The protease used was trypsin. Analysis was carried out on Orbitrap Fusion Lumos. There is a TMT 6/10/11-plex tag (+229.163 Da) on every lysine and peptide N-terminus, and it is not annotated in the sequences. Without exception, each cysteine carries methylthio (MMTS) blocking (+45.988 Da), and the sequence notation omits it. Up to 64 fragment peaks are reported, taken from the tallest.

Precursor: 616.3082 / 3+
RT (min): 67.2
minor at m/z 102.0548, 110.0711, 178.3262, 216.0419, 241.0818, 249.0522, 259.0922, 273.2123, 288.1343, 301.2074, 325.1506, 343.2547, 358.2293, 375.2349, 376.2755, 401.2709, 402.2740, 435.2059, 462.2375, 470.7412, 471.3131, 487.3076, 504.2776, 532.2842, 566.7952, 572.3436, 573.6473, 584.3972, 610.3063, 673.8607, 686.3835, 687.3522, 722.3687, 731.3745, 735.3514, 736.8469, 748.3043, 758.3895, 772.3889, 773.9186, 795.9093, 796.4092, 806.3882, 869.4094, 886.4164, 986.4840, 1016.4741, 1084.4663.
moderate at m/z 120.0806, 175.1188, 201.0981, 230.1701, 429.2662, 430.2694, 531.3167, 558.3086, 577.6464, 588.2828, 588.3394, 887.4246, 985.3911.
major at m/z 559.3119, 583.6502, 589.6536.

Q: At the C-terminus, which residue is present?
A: R (arginine).

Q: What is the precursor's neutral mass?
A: The expression (m/z − 1.00728) × 3 evaluates to 1845.903 Da.

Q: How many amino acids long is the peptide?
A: Length: 13 residues.

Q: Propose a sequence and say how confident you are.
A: IQLSSCRS[Phospho]LESLR
Probability: 95%
Other contenders: none in contention

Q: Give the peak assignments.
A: 102.0548 (immonium E) | 175.1188 (y(1)) | 230.1701 (cleaved tag) | 343.2547 (b(1)) | 375.2349 (y(3)) | 471.3131 (b(2)) | 504.2776 (y(4)) | 532.2842 (b(7)++) | 566.7952 (b(8)-H3PO4++) | 583.6502 (p-H3PO4+++) | 584.3972 (b(3)) | 610.3063 (p-H2O+++) | 686.3835 (y(6)-H3PO4) | 731.3745 (b(11)-H3PO4++) | 736.8469 (b(10)++)

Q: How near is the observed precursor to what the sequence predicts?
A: That is an error of -0.9 ppm, since the calculated m/z is 616.3088.